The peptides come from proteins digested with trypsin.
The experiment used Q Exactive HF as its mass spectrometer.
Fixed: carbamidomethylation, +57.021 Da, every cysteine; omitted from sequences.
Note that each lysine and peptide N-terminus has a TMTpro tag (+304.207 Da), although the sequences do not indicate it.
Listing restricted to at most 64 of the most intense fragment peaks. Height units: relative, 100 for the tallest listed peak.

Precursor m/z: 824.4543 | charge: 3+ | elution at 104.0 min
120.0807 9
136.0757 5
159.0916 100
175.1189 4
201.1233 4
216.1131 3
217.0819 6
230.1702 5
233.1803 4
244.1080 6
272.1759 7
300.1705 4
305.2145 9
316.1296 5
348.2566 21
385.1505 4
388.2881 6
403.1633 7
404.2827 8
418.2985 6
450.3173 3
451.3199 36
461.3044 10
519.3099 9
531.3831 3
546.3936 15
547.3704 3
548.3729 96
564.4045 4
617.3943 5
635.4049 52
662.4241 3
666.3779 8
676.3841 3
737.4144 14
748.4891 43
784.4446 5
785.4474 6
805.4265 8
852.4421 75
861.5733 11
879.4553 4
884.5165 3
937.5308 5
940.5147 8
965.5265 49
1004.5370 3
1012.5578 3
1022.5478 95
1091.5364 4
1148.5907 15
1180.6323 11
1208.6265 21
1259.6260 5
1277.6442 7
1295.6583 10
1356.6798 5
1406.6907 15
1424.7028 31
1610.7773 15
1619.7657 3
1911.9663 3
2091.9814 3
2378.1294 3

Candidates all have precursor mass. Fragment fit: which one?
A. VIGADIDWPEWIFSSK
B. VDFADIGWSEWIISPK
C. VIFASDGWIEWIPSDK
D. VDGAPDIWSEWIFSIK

B = VDFADIGWSEWIISPK.

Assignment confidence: secure, 99%
Matched peaks: {"Imm-F": 120.0807, "Imm-W": 159.0916, "internal IS": 201.1233, "internal GW-CO": 216.1131, "internal SE": 217.0819, "internal GW": 244.1080, "internal WI-CO": 272.1759, "internal WI": 300.1705, "whole tag": 305.2145, "internal EW": 316.1296, "internal WSE-H2O": 385.1505, "internal WSE": 403.1633, "b1+": 404.2827, "y1+": 451.3199, "b2+": 519.3099, "y2+": 548.3729, "y3-H2O+": 617.3943, "y3+": 635.4049, "b3+": 666.3779, "b4+": 737.4144, "y4+": 748.4891, "b5+": 852.4421, "y5+": 861.5733, "a6+": 937.5308, "b6+": 965.5265, "b7-H2O+": 1004.5370, "b7+": 1022.5478, "a8+": 1180.6323, "b8+": 1208.6265, "b9-H2O+": 1277.6442, "b9+": 1295.6583, "b10-H2O+": 1406.6907, "b10+": 1424.7028, "b11+": 1610.7773}